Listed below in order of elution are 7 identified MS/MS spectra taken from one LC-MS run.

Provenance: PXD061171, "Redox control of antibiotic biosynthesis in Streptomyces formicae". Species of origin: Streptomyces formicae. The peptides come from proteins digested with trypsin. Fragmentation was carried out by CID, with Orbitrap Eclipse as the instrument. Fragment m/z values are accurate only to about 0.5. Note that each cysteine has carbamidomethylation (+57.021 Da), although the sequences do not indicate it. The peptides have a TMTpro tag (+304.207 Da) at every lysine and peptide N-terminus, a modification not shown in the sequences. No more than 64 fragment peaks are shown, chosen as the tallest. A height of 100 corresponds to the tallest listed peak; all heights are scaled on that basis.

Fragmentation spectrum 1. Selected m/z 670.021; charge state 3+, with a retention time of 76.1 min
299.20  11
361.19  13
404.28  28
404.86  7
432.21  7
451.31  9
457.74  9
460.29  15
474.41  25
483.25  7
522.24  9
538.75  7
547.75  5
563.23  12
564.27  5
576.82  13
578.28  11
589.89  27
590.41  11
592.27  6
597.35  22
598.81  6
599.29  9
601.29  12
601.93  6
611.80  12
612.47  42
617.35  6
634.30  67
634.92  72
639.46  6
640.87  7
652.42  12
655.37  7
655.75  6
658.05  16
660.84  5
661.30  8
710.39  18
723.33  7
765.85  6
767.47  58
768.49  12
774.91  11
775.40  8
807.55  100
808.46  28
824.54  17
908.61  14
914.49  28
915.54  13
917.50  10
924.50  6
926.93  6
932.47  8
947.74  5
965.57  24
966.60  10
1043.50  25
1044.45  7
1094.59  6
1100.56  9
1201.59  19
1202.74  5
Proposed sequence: EEFGFEGTPIHVSVR (99%)
Intensity explained: 61%
Bonds covered: 10 of 14
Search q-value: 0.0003
Measured neutral mass: 2007.041 Da
Order not shown by the fragments: E1-E2, F3-G4, P9-I10, S13-V14
Peak labels:
299.20  11 y5(2+)
361.19  13 y3
404.28  28 y7(2+)
404.86  7 none
432.21  7 none
451.31  9 none
457.74  9 none
460.29  15 y4
474.41  25 y9-H2O(2+)
483.25  7 y9(2+)
522.24  9 none
538.75  7 none
547.75  5 y10(2+)
563.23  12 b2
564.27  5 b2 iso1
576.82  13 none
578.28  11 none
589.89  27 none
590.41  11 none
592.27  6 b8-H2O(2+)
597.35  22 y5
598.81  6 none
599.29  9 none
601.29  12 b8(2+)
601.93  6 none
611.80  12 none
612.47  42 y11-H2O(2+)
617.35  6 none
634.30  67 none
634.92  72 none
639.46  6 none
640.87  7 none
652.42  12 none
655.37  7 none
655.75  6 none
658.05  16 none
660.84  5 none
661.30  8 none
710.39  18 b3 or y6
723.33  7 y13(2+)
765.85  6 none
767.47  58 b4
768.49  12 b4 iso1
774.91  11 b11(2+)
775.40  8 none
807.55  100 y7
808.46  28 y7 iso1
824.54  17 b12(2+)
908.61  14 y8 or b14-H2O(2+)
914.49  28 b5
915.54  13 b5 iso1
917.50  10 b14(2+)
924.50  6 none
926.93  6 none
932.47  8 none
947.74  5 none
965.57  24 y9
966.60  10 y9 iso1
1043.50  25 b6
1044.45  7 b6 iso1
1094.59  6 y10
1100.56  9 b7
1201.59  19 b8
1202.74  5 b8 iso1

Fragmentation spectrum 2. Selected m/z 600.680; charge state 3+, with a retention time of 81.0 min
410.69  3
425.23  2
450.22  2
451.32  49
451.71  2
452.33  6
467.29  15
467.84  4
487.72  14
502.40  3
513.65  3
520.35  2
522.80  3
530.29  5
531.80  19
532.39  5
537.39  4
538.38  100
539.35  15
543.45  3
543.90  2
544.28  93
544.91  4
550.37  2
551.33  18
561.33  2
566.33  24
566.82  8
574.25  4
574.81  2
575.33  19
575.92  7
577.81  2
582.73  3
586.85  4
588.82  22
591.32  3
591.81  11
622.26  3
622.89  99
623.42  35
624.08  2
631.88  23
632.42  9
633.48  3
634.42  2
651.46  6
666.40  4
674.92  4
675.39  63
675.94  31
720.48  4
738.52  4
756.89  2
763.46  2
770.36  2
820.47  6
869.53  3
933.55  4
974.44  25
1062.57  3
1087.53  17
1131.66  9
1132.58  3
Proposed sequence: SLEEGLESLSK (99%)
Intensity explained: 53%
Bonds covered: 7 of 10
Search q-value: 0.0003
Measured neutral mass: 1799.018 Da
Order not shown by the fragments: S1-E4
Peak labels:
410.69  3 none
425.23  2 none
450.22  2 none
451.32  49 y1
451.71  2 none
452.33  6 none
467.29  15 b6(2+)
467.84  4 none
487.72  14 none
502.40  3 none
513.65  3 none
520.35  2 y2-H2O
522.80  3 none
530.29  5 none
531.80  19 b7(2+)
532.39  5 none
537.39  4 none
538.38  100 y2
539.35  15 y2 iso1
543.45  3 none
543.90  2 none
544.28  93 none
544.91  4 none
550.37  2 none
551.33  18 none
561.33  2 none
566.33  24 b8-H2O(2+)
566.82  8 none
574.25  4 none
574.81  2 none
575.33  19 none
575.92  7 none
577.81  2 none
582.73  3 none
586.85  4 none
588.82  22 none
591.32  3 none
591.81  11 none
622.26  3 none
622.89  99 b9-H2O(2+)
623.42  35 none
624.08  2 none
631.88  23 b9(2+)
632.42  9 none
633.48  3 none
634.42  2 none
651.46  6 y3
666.40  4 none
674.92  4 none
675.39  63 b10(2+)
675.94  31 none
720.48  4 y4-H2O
738.52  4 y4
756.89  2 none
763.46  2 b4
770.36  2 none
820.47  6 b5
869.53  3 none
933.55  4 b6
974.44  25 none
1062.57  3 b7
1087.53  17 none
1131.66  9 b8-H2O
1132.58  3 b8-H2O iso1

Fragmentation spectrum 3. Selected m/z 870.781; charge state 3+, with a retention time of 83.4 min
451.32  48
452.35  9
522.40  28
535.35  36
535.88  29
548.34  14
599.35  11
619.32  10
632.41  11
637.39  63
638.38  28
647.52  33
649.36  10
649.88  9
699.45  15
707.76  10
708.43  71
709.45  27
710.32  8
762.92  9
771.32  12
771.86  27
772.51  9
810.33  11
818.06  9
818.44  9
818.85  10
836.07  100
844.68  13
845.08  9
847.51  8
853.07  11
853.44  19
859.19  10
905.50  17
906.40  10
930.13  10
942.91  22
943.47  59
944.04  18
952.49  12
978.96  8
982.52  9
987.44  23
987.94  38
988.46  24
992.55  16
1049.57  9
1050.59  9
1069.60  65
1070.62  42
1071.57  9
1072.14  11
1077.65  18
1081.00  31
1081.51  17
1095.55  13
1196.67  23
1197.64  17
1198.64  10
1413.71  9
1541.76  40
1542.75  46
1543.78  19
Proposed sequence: VVESWSGFTDEPTYADAK (99%)
Intensity explained: 54%
Bonds covered: 12 of 17
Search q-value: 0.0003
Measured neutral mass: 2609.321 Da
Order not shown by the fragments: V1-E3, S4-W5, P12-Y14
Peak labels:
451.32  48 y1
452.35  9 y1 iso1
522.40  28 y2
535.35  36 y7(2+)
535.88  29 none
548.34  14 none
599.35  11 none
619.32  10 none
632.41  11 b3
637.39  63 y3
638.38  28 y3 iso1
647.52  33 none
649.36  10 b9(2+)
649.88  9 none
699.45  15 none
707.76  10 y10(2+)
708.43  71 y4
709.45  27 y4 iso1
710.32  8 none
762.92  9 none
771.32  12 none
771.86  27 b11(2+)
772.51  9 none
810.33  11 none
818.06  9 none
818.44  9 none
818.85  10 none
836.07  100 none
844.68  13 none
845.08  9 none
847.51  8 none
853.07  11 none
853.44  19 y13(2+) or y5-H2O
859.19  10 none
905.50  17 b5
906.40  10 b5 iso1
930.13  10 none
942.91  22 none
943.47  59 none
944.04  18 none
952.49  12 none
978.96  8 none
982.52  9 none
987.44  23 none
987.94  38 b15(2+)
988.46  24 none
992.55  16 b6
1049.57  9 b7
1050.59  9 none
1069.60  65 y7
1070.62  42 y7 iso1
1071.57  9 none
1072.14  11 none
1077.65  18 none
1081.00  31 b17(2+)
1081.51  17 none
1095.55  13 none
1196.67  23 b8
1197.64  17 b8 iso1
1198.64  10 y8
1413.71  9 none
1541.76  40 b11
1542.75  46 b11 iso1
1543.78  19 none

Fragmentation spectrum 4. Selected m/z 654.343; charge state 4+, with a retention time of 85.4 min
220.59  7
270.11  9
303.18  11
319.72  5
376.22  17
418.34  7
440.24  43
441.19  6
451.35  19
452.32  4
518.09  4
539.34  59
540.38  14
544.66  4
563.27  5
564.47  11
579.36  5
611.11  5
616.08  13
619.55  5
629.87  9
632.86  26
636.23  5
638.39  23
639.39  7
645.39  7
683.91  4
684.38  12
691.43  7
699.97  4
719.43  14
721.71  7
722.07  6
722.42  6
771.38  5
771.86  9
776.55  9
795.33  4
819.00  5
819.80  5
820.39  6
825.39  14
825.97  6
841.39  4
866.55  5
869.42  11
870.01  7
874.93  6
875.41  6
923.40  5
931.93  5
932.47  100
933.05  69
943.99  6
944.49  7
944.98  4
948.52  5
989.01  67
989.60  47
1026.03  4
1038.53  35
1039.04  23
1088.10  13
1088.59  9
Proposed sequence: LWDGTGETVRDDVDIVVHAGR (99%)
Intensity explained: 57%
Bonds covered: 11 of 20
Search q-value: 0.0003
Measured neutral mass: 2613.343 Da
Order not shown by the fragments: W2-D3, G4-T5, G6-V9, R10-D12, A19-R21
Peak labels:
220.59  7 y4(2+)
270.11  9 y5(2+)
303.18  11 y3
319.72  5 y6(2+)
376.22  17 y7(2+)
418.34  7 b1
440.24  43 y4
441.19  6 y4 iso1
451.35  19 y12(3+)
452.32  4 none
518.09  4 none
539.34  59 y5
540.38  14 y5 iso1
544.66  4 none
563.27  5 none
564.47  11 none
579.36  5 none
611.11  5 none
616.08  13 none
619.55  5 none
629.87  9 none
632.86  26 none
636.23  5 none
638.39  23 y6
639.39  7 y6 iso1
645.39  7 none
683.91  4 none
684.38  12 none
691.43  7 a3
699.97  4 none
719.43  14 b3
721.71  7 none
722.07  6 none
722.42  6 none
771.38  5 none
771.86  9 none
776.55  9 y14(2+) or b4
795.33  4 none
819.00  5 none
819.80  5 none
820.39  6 none
825.39  14 b12(2+)
825.97  6 none
841.39  4 none
866.55  5 y8
869.42  11 y16(2+)
870.01  7 none
874.93  6 b13(2+)
875.41  6 none
923.40  5 none
931.93  5 none
932.47  100 b14(2+)
933.05  69 none
943.99  6 none
944.49  7 none
944.98  4 none
948.52  5 none
989.01  67 b15(2+)
989.60  47 none
1026.03  4 none
1038.53  35 b16(2+)
1039.04  23 none
1088.10  13 b17(2+)
1088.59  9 none

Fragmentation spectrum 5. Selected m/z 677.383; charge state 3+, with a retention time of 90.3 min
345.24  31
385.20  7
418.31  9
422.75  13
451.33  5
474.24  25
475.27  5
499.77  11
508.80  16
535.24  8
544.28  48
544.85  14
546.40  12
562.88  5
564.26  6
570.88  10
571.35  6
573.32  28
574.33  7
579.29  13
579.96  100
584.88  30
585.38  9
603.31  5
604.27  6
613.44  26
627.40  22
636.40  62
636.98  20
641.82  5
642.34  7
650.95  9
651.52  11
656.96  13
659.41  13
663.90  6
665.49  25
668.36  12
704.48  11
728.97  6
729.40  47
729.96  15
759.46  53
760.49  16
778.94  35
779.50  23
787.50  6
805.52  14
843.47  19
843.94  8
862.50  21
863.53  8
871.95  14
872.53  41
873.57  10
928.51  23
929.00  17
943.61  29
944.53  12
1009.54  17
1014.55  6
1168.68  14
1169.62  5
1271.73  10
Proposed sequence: IGAGTTGPGAALWVEGLR (99%)
Intensity explained: 71%
Bonds covered: 15 of 17
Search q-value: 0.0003
Measured neutral mass: 2029.127 Da
Order not shown by the fragments: G2-A3, P8-G9
Peak labels:
345.24  31 y3
385.20  7 none
418.31  9 b1
422.75  13 none
451.33  5 none
474.24  25 y4
475.27  5 none
499.77  11 none
508.80  16 b9(2+)
535.24  8 b10-H2O(2+)
544.28  48 b10(2+)
544.85  14 none
546.40  12 b3
562.88  5 none
564.26  6 none
570.88  10 b11-H2O(2+)
571.35  6 none
573.32  28 y5
574.33  7 y5 iso1
579.29  13 none
579.96  100 b11(2+)
584.88  30 y11(2+)
585.38  9 none
603.31  5 b4
604.27  6 y12-H2O(2+)
613.44  26 y12(2+)
627.40  22 b12-H2O(2+)
636.40  62 b12(2+)
636.98  20 none
641.82  5 none
642.34  7 none
650.95  9 none
651.52  11 none
656.96  13 none
659.41  13 none
663.90  6 y13(2+)
665.49  25 none
668.36  12 none
704.48  11 b5
728.97  6 none
729.40  47 b13(2+)
729.96  15 none
759.46  53 y6
760.49  16 y6 iso1
778.94  35 none
779.50  23 none
787.50  6 b6-H2O
805.52  14 b6
843.47  19 b15(2+)
843.94  8 none
862.50  21 b7
863.53  8 b7 iso1
871.95  14 b16(2+)
872.53  41 y7
873.57  10 y7 iso1
928.51  23 b17(2+)
929.00  17 none
943.61  29 y8
944.53  12 y8 iso1
1009.54  17 none
1014.55  6 y9
1168.68  14 y11
1169.62  5 y11 iso1
1271.73  10 b12

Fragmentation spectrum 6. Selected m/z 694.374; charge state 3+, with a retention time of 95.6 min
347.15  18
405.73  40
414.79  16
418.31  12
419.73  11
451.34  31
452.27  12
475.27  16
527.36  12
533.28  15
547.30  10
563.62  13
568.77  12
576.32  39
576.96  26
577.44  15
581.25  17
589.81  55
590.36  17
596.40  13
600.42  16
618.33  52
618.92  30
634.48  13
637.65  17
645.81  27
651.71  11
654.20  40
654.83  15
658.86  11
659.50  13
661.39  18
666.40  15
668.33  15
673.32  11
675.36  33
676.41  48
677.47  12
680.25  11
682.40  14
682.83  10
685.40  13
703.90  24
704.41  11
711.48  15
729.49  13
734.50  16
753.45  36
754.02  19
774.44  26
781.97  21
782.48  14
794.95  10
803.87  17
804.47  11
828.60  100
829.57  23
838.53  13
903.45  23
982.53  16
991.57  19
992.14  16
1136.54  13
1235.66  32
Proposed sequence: SLWM[+15.9949]LNLEVVTQGDR (90%)
Intensity explained: 26%
Bonds covered: 7 of 14
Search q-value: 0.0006
Measured neutral mass: 2080.100 Da
Order not shown by the fragments: S1-M4, L5-L7, G13-R15
Peak labels:
347.15  18 y3
405.73  40 none
414.79  16 none
418.31  12 none
419.73  11 none
451.34  31 none
452.27  12 none
475.27  16 y4
527.36  12 none
533.28  15 none
547.30  10 none
563.62  13 none
568.77  12 none
576.32  39 y5
576.96  26 none
577.44  15 none
581.25  17 none
589.81  55 b7(2+)
590.36  17 none
596.40  13 none
600.42  16 none
618.33  52 none
618.92  30 none
634.48  13 none
637.65  17 none
645.81  27 none
651.71  11 none
654.20  40 b8(2+)
654.83  15 none
658.86  11 none
659.50  13 none
661.39  18 none
666.40  15 none
668.33  15 none
673.32  11 none
675.36  33 y6
676.41  48 none
677.47  12 none
680.25  11 none
682.40  14 none
682.83  10 none
685.40  13 none
703.90  24 b9(2+)
704.41  11 none
711.48  15 none
729.49  13 none
734.50  16 none
753.45  36 b10(2+)
754.02  19 none
774.44  26 y7
781.97  21 none
782.48  14 none
794.95  10 b11-H2O(2+)
803.87  17 b11(2+)
804.47  11 none
828.60  100 none
829.57  23 none
838.53  13 b4
903.45  23 y8
982.53  16 none
991.57  19 none
992.14  16 none
1136.54  13 none
1235.66  32 none

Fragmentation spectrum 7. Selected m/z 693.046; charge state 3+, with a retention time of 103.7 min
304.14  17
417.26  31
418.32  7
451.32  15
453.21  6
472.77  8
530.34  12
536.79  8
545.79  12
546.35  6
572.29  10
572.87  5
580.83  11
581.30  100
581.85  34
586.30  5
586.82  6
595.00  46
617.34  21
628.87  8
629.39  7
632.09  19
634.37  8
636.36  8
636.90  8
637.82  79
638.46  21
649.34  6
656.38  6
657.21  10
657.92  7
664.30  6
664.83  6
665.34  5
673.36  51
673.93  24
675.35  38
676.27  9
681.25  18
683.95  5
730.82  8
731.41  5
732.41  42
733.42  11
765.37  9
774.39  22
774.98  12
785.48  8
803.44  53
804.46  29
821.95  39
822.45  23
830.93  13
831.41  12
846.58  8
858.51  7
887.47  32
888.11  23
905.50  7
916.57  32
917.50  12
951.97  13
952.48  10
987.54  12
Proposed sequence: LAWETGQALADSLLER (99%)
Intensity explained: 57%
Bonds covered: 12 of 15
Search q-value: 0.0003
Measured neutral mass: 2076.116 Da
Order not shown by the fragments: A2-W3, E4-T5, G6-Q7
Peak labels:
304.14  17 y2
417.26  31 y3
418.32  7 b1
451.32  15 none
453.21  6 none
472.77  8 none
530.34  12 y4
536.79  8 none
545.79  12 none
546.35  6 none
572.29  10 b8-H2O(2+)
572.87  5 none
580.83  11 none
581.30  100 b8(2+)
581.85  34 none
586.30  5 none
586.82  6 y11(2+)
595.00  46 none
617.34  21 y5
628.87  8 none
629.39  7 none
632.09  19 none
634.37  8 none
636.36  8 none
636.90  8 none
637.82  79 b9(2+) or y12(2+)
638.46  21 none
649.34  6 none
656.38  6 none
657.21  10 none
657.92  7 none
664.30  6 none
664.83  6 none
665.34  5 none
673.36  51 b10(2+)
673.93  24 none
675.35  38 b3
676.27  9 b3 iso1
681.25  18 none
683.95  5 none
730.82  8 b11(2+)
731.41  5 none
732.41  42 y6
733.42  11 y6 iso1
765.37  9 b12-H2O(2+)
774.39  22 b12(2+)
774.98  12 none
785.48  8 y7-H2O
803.44  53 y7
804.46  29 none
821.95  39 none
822.45  23 none
830.93  13 none
831.41  12 b13(2+)
846.58  8 none
858.51  7 none
887.47  32 b14(2+) or b5-H2O
888.11  23 none
905.50  7 b5
916.57  32 y8
917.50  12 y8 iso1
951.97  13 b15(2+)
952.48  10 none
987.54  12 y9